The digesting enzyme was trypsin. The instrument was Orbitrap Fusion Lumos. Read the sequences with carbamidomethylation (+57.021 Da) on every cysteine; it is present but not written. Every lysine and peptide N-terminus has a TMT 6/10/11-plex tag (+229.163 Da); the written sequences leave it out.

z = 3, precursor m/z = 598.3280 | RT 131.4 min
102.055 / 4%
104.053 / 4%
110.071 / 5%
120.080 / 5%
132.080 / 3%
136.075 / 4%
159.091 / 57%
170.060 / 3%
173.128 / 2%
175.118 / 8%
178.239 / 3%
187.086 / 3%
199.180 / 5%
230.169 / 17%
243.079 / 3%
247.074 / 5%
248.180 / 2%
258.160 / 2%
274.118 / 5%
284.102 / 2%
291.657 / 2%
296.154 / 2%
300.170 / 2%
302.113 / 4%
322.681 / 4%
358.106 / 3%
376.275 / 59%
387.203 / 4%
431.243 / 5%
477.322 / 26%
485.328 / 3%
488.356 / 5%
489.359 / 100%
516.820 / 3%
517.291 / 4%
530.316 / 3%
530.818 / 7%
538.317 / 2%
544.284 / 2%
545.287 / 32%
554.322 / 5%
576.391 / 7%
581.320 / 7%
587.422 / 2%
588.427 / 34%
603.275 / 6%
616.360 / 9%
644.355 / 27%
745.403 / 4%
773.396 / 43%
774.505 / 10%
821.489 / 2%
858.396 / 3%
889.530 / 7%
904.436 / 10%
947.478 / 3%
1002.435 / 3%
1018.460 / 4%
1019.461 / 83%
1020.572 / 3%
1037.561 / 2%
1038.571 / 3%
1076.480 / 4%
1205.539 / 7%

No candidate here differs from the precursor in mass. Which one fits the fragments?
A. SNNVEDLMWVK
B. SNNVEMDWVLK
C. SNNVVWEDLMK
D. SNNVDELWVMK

B: SNNVEMDWVLK.

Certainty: confident, 99%
Peak labels: 102.055: immonium E, 104.053: immonium M, 159.091: immonium W, 230.169: tag ion, 247.074: internal MD, 274.118: internal DW-28, 302.113: internal DW, 376.275: y1, 431.243: b2, 489.359: y2, 517.291: a3, 545.287: b3, 588.427: y3, 616.360: a4, 644.355: b4, 745.403: a5, 773.396: b5, 774.505: y4, 889.530: y5, 904.436: b6, 1002.435: b7-17, 1019.461: b7, 1020.572: y6, 1205.539: b8